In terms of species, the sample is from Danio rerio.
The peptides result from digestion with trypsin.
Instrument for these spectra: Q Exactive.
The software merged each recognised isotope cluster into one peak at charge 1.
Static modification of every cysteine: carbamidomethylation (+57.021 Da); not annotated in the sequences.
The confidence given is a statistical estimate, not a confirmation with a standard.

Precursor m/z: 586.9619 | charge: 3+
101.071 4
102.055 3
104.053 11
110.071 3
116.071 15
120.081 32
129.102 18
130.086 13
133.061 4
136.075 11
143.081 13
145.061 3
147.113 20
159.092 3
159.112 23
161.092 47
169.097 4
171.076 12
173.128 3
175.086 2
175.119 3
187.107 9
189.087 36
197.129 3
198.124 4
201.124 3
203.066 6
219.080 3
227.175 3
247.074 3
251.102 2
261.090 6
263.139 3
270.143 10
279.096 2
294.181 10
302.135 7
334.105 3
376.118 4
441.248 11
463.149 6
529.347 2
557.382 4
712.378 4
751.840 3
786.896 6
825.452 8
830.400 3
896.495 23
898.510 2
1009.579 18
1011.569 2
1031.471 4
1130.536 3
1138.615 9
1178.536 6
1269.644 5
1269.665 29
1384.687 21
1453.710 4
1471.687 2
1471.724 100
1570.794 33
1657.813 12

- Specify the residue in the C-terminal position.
  Lysine [K].

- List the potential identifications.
  TSVSDMELALRDFFK
Match confidence: secure, 99%

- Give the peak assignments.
  y1	147.113
y2	294.181
y3	441.248
y5	712.378
y6	825.452
y7	896.495
y8	1009.579
y9	1138.615
y10	1269.665
y11	1384.687
y12	1471.724
y13	1570.794
y14	1657.813
b2	189.087
y1-H2O	129.102
y1-NH3	130.086
y12-H2O	1453.710
b2-H2O	171.076
b3-H2O	270.143
a2	161.092
internal SV-CO	159.112
internal SV-H2O	169.097
internal SV	187.107
internal SD	203.066
internal DM-CO	219.080
internal DM	247.074
internal ME	261.090
internal VSD	302.135
internal SDM	334.105
internal DME	376.118
internal SDME	463.149
immonium E	102.055
immonium M	104.053
immonium F	120.081